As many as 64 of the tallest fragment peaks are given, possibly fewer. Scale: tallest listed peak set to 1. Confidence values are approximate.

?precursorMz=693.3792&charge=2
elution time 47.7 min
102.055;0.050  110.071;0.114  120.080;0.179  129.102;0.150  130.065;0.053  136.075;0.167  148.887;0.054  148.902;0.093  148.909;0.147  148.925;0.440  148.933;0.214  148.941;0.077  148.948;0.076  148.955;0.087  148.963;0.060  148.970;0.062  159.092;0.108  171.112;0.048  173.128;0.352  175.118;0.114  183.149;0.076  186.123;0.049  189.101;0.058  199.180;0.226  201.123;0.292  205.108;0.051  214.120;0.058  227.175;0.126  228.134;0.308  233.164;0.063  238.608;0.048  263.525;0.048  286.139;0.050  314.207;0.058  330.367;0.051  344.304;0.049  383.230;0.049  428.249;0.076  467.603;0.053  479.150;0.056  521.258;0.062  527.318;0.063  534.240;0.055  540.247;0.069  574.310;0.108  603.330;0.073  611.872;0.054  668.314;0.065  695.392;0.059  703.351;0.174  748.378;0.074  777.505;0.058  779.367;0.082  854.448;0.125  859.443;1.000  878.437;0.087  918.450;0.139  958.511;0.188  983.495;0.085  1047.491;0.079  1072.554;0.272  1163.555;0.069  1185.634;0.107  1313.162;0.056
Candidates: {"SLLNVGVEWVNR": "very high, 99%"}
Calculated monoisotopic mass: 1384.7463 Da | Precursor error: -1.8 ppm | Share of listed intensity explained: 39% | Stretches of unproven order: S1-L2, G6-V7, W9-N11
Annotation: y_1 (175.118) | y_4 (574.310) | y_5 (703.351) | y_7 (859.443) | y_8 (958.511) | y_9 (1072.554) | y_10 (1185.634) | b_2 (201.123) | b_3 (314.207) | b_4 (428.249) | b_5 (527.318) | a_2 (173.128) | internal GVE (286.139) | E immonium (102.055) | W immonium (159.092)

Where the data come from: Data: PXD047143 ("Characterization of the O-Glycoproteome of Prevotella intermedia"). The sample originates from Prevotella intermedia ATCC 25611 = DSM 20706. The sample: strain: ATCC 25611. Protease used: trypsin. Run on Orbitrap Fusion Lumos.